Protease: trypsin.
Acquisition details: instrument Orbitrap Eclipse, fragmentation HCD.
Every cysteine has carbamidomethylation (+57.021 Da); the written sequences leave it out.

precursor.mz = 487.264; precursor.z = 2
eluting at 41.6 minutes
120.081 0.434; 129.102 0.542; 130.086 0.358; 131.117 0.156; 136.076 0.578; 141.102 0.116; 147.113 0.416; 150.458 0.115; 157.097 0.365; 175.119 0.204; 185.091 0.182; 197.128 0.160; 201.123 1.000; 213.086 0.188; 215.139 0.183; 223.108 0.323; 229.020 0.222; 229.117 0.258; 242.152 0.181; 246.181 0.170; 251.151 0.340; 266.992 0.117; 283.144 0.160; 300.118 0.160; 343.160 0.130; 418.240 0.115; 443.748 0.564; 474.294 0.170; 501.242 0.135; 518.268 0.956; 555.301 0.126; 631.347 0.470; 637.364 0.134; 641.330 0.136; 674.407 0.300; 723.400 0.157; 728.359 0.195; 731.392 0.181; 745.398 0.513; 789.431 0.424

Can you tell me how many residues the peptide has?
The peptide has 9 residues.

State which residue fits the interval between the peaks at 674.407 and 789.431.
The residue mass of aspartate (D) is 115.027, which matches the gap of 115.024.

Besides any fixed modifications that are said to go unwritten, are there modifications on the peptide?
No, none.

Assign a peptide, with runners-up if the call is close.
SPDSIVEVK [0.99]

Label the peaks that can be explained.
147.11 = y_1 | 246.18 = y_2 | 474.29 = y_4 | 674.41 = y_6 | 789.43 = y_7 | 443.75 = y_8²⁺ | 185.09 = b_2 | 300.12 = b_3 | 728.36 = b_7 | 129.10 = y_1-H2O | 130.09 = y_1-NH3 | 157.10 = a_2

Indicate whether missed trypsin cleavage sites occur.
None were missed.

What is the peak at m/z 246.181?
At m/z 246.181: y_2, corresponding to the last 2 residues (VK), charge 1+.